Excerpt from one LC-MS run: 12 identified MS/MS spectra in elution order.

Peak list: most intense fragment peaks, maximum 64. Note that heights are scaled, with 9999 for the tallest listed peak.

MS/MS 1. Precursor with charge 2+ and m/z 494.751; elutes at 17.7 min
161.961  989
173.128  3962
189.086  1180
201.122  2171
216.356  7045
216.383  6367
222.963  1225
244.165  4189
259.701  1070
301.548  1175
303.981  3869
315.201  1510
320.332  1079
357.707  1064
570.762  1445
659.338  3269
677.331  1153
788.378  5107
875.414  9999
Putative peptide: LSEDQTAPK
Confidence: 0.99
Molecular formula: C41H69N11O17
Fragment ions: 173.128 a2, 201.122 b2, 244.165 y2, 315.201 y3, 659.338 y6, 788.378 y7, 875.414 y8

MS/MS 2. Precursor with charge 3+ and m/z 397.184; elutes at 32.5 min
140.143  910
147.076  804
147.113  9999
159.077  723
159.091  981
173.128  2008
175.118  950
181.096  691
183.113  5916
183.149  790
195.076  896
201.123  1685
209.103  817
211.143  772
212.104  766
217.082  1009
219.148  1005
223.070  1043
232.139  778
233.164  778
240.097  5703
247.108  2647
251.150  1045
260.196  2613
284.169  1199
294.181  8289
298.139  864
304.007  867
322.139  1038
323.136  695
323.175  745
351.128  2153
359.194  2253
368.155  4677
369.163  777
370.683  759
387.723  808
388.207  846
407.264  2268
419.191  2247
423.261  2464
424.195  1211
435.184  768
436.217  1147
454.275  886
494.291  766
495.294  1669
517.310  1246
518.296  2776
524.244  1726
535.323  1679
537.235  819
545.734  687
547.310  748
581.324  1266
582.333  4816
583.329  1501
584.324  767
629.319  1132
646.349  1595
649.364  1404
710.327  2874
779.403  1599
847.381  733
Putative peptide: VNEHWYEGR
Confidence: 0.90
Molecular formula: C53H72N16O16
Fragment ions: 159.091 imm(W), 175.118 y1, 181.096 y3^2+, 232.139 y2, 424.195 y6^2+, 524.244 y4, 545.734 y8^2+, 710.327 y5, 847.381 y6

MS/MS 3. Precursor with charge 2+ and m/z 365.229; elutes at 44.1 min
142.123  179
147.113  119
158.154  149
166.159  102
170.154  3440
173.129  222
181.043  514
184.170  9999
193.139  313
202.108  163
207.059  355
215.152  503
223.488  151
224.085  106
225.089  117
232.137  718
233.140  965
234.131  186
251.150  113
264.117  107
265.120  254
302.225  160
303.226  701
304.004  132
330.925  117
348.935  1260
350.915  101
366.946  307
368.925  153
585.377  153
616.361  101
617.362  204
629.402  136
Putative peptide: IDVAALK
Confidence: 0.90
Molecular formula: C33H60N8O10
Fragment ions: 147.113 y1, 616.361 y6

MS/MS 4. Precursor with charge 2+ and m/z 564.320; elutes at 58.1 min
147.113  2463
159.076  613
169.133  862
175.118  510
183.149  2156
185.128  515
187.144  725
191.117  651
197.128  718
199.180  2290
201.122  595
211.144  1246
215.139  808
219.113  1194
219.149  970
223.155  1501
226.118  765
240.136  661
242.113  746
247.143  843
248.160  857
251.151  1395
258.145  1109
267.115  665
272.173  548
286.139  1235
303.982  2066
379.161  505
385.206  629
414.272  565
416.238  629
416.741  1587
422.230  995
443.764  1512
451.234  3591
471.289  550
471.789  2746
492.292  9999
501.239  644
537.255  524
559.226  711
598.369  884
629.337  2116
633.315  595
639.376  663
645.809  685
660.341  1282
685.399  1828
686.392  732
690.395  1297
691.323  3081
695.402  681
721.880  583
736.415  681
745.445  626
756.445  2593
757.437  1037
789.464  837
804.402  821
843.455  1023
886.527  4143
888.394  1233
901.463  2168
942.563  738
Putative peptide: LIPISDINDK
Confidence: 0.99
Molecular formula: C50H86N12O17
Fragment ions: 147.113 y1, 199.180 a2, 451.234 y8^2+, 639.376 b6, 691.323 y6, 804.402 y7, 901.463 y8

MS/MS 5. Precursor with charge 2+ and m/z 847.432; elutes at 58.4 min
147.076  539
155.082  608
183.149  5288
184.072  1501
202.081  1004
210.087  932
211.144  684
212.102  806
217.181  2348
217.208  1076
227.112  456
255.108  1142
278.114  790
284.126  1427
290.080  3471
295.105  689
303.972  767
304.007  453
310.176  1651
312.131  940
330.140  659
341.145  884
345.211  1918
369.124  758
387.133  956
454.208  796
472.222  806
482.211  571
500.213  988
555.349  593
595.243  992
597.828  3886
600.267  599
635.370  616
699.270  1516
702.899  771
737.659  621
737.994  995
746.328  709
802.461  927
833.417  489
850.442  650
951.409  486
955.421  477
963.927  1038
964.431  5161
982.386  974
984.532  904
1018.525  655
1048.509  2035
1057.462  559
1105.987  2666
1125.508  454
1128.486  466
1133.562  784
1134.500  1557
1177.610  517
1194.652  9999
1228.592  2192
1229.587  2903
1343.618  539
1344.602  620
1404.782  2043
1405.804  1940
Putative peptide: EC(+57.02)PIPNVQNSPIPTK
Confidence: 0.90
Molecular formula: C73H120N20O24S
Fragment ions: 290.080 b2, 312.131 internal QNS-18, 330.140 internal QNS, 345.211 y3, 369.124 b3-18, 387.133 b3, 472.222 a4, 482.211 b4-18, 500.213 b4, 555.349 y5, 597.828 y11^2+, 702.899 y13^2+, 1177.610 y11-17, 1194.652 y11, 1404.782 y13

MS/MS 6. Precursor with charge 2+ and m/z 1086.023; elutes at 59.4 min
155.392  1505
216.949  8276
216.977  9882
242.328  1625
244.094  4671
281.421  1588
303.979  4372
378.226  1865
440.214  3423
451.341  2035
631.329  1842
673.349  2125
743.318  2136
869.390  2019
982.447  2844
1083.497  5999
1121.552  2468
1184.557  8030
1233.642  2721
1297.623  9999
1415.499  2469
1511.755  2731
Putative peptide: ENITSDTLLTTNM(+15.99)ASESTVK
Confidence: 0.90
Molecular formula: C88H151N23O38S
Fragment ions: 244.094 b2, 440.214 b4-18, 743.318 b7-18, 982.447 y9, 1083.497 y10, 1184.557 y11, 1297.623 y12, 1511.755 y14

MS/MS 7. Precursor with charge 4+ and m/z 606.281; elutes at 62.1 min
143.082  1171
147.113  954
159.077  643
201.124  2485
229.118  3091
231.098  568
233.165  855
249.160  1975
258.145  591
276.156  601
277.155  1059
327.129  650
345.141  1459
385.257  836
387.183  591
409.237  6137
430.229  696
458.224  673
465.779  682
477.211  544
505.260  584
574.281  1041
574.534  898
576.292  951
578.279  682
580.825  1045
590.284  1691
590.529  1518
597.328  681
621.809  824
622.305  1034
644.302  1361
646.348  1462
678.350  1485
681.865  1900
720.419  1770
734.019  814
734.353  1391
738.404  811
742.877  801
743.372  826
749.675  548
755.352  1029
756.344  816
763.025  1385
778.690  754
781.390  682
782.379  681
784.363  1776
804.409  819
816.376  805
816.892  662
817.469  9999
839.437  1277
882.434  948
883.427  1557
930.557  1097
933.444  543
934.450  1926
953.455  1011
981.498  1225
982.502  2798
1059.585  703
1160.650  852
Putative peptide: ASERAEM(+15.99)M(+15.99)ELNDRFASYIEK
Confidence: 0.90
Molecular formula: C101H160N28O37S2
Fragment ions: 147.113 y1, 159.077 b2, 258.145 y2-18, 276.156 y2, 590.284 prec-64^4+, 621.809 y10^2+, 622.305 y5-17, 644.302 b6, 678.350 y11^2+, 734.353 y12-17^2+, 742.877 y12^2+, 755.352 y18^3+, 784.363 y19^3+, 839.437 y7-18

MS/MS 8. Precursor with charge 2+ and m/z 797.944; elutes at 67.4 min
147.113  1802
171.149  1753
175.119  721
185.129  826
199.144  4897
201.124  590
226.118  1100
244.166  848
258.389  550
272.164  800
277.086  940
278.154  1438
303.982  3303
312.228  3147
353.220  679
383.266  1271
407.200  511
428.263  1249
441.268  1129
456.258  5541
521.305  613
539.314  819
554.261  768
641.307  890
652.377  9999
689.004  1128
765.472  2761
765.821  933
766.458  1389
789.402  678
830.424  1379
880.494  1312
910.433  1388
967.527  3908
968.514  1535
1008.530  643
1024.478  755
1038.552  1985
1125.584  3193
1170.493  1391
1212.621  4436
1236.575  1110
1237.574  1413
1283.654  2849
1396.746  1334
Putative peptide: VVLASSASDIPVPSPR
Confidence: 0.99
Molecular formula: C70H119N19O23
Fragment ions: 171.149 a2, 175.119 y1, 185.129 internal LA, 199.144 b2, 312.228 b3, 383.266 b4, 456.258 y4, 539.314 b6-18, 652.377 y6, 765.472 y7, 830.424 b9, 880.494 y8, 967.527 y9, 1038.552 y10, 1125.584 y11, 1212.621 y12, 1283.654 y13, 1396.746 y14

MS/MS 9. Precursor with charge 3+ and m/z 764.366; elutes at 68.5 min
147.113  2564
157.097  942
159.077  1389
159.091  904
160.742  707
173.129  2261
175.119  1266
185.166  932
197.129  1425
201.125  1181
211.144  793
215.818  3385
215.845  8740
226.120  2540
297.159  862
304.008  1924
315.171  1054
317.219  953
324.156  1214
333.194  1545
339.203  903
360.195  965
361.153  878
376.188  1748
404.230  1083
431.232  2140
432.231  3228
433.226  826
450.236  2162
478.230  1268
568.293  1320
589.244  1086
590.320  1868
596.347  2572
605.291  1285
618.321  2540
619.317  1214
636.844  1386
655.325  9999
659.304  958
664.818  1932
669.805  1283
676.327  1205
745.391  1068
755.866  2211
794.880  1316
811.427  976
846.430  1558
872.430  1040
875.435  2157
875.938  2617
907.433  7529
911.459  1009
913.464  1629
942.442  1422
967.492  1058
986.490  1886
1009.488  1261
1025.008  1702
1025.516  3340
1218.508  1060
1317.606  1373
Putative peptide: TGVGYPQLSAVM(+15.99)EC(+57.02)ADAAHGLK
Confidence: 0.90
Molecular formula: C97H155N27O33S2
Fragment ions: 147.113 y1, 159.077 b2, 297.159 b4-18, 315.171 b4, 317.219 y3, 339.203 internal PQL, 450.236 a5, 478.230 b5, 596.347 y6, 659.304 y12^2+, 794.880 y15^2+, 875.435 y17-64^2+, 875.938 y17-64^2+ iso1, 907.433 y17^2+, 942.442 y9, 1218.508 y11, 1317.606 y12

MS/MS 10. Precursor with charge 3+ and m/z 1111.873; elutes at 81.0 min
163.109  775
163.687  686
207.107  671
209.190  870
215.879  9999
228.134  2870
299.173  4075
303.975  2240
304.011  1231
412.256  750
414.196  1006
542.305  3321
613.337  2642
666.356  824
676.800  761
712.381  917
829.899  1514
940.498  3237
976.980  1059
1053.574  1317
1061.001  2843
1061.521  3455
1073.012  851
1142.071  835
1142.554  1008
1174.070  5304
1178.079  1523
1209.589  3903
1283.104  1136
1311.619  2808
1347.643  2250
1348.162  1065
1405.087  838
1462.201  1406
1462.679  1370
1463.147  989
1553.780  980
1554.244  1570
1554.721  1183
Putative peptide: VQALNDAGFAPEPAAVM(+15.99)GHSGEDLPMVAPGNVR
Confidence: 0.90
Molecular formula: C143H225N41O47S2
Fragment ions: 228.134 b2, 299.173 b3, 412.256 b4, 414.196 internal ALND, 542.305 y5, 613.337 y6, 940.498 y9, 976.980 y19^2+, 1053.574 y10, 1061.001 y21^2+, 1142.071 y23-64^2+, 1174.070 y23^2+, 1209.589 y24^2+, 1283.104 y25^2+, 1311.619 b26^2+

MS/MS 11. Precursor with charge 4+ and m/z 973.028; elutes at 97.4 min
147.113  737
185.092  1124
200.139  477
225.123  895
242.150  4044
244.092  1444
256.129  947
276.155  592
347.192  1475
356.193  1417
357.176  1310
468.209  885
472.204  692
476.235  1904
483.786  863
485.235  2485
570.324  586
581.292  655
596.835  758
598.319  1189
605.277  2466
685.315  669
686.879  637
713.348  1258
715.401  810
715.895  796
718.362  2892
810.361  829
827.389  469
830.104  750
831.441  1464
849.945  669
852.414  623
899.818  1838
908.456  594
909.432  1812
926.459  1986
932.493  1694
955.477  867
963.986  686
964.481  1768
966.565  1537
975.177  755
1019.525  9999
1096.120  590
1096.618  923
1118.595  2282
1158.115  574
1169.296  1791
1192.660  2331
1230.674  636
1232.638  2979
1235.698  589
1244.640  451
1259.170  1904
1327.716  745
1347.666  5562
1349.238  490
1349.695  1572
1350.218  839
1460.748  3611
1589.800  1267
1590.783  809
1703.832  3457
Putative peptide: (+42.01)-AAAKPENLSLVVHGPGDLRLENYPIPEPGPNEVLLK
Confidence: 0.90
Molecular formula: C176H282N46O53
Fragment ions: 147.113 y1, 185.092 b2, 256.129 b3, 357.176 internal ENL, 483.786 y9^2+, 596.835 y11^2+, 686.879 b13^2+, 715.401 b14^2+, 831.441 y15-18^2+, 849.945 b17^2+, 899.818 b25^3+, 966.565 y9, 975.177 b27^3+, 1096.120 y19^2+, 1096.618 y19^2+ iso1, 1169.296 y32^3+, 1192.660 y11, 1230.674 y22^2+, 1235.698 b12, 1259.170 y23^2+, 1327.716 y24^2+, 1349.238 b25^2+
Another precursor seems to contribute: LQNELDNVSTLLEEAEK, charge 2, m/z 972.99; its peaks: 242.150 b2, 276.155 y2, 347.192 y3, 356.193 b3, 476.235 y4, 485.235 b4, 598.319 b5, 605.277 y5, 713.348 b6, 718.362 y6, 827.389 b7, 926.459 b8, 932.493 y8, 1019.525 y9, 1118.595 y10, 1232.638 y11, 1347.666 y12, 1460.748 y13, 1589.800 y14, 1703.832 y15

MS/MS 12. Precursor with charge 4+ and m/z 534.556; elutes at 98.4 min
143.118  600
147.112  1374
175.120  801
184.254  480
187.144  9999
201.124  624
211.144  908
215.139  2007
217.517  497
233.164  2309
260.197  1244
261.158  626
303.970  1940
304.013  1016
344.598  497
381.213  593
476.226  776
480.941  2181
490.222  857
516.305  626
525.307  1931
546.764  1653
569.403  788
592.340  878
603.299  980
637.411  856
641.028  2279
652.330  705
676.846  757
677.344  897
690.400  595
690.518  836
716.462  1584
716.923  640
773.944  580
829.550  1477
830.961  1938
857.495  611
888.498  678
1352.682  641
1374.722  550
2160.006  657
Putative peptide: TLFLDNHQSHLIFPLVIK
Confidence: 0.90
Molecular formula: C102H159N25O25
Fragment ions: 147.112 y1, 187.144 a2, 211.144 internal PL, 215.139 b2, 233.164 internal LF-28, 260.197 y2, 261.158 internal LF, 569.403 y5, 641.028 y16^3+, 716.462 y6, 829.550 y7, 830.961 y14^2+

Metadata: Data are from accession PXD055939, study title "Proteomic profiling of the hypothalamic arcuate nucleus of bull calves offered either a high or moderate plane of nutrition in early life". The sample comes from Bos taurus. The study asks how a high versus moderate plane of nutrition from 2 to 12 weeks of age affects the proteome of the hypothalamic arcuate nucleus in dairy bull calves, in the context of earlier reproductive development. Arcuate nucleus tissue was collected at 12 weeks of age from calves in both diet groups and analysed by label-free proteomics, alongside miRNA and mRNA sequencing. Conditions of this sample: material: hypothalamic arcuate nucleus. The proteins were cleaved with trypsin. Instrument used: Q Exactive HF. Fragmentation used: HCD.